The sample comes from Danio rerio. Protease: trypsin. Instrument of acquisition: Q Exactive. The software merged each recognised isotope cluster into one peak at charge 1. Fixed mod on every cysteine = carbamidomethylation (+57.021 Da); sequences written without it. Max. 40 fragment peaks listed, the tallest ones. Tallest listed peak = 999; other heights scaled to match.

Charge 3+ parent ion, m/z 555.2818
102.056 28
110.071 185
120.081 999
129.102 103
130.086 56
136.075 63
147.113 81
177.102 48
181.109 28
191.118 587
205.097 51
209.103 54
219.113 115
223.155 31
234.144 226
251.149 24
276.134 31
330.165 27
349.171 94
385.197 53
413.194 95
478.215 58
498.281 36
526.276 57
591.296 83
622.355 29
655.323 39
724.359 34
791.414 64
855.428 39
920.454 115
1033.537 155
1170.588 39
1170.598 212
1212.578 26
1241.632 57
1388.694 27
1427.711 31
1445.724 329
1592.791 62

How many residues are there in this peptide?
Residue count: 15.

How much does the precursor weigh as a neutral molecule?
1662.824 Da, found by subtracting 1.00728 from the m/z and multiplying the difference by 3.

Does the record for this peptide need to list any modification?
None.

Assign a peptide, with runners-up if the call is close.
  AFGFAHLESLLEDSK - very high

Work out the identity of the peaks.
y(1)+ 147.11, y(2)+ 234.14, y(3)+ 349.17, y(4)+ 478.22, y(5)+ 591.30, y(7)+ 791.41, y(8)+ 920.45, y(9)+ 1033.54, y(10)+ 1170.60, y(11)+ 1241.63, y(12)+ 1388.69, y(13)+ 1445.72, y(14)+ 1592.79, b(2)+ 219.11, b(3)+ 276.13, y(1)-H2O+ 129.10, y(1)-NH3+ 130.09, y(13)-H2O+ 1427.71, a(2)+ 191.12, int FG-CO 177.10, int AH-CO 181.11, int FG 205.10, int AH 209.10, int HL-CO 223.16, int HL 251.15, int LES 330.17, int GFAH 413.19, imm. E 102.06, imm. H 110.07, imm. F 120.08

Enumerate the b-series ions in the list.
b2 and b3.

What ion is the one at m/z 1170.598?
m/z 1170.598 = y(10)+; the last 10 residues (HLESLLEDSK), charge 1+.

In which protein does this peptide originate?
Ubiquitin thioesterase (otub1b, F6P1A9), residues 90 to 104.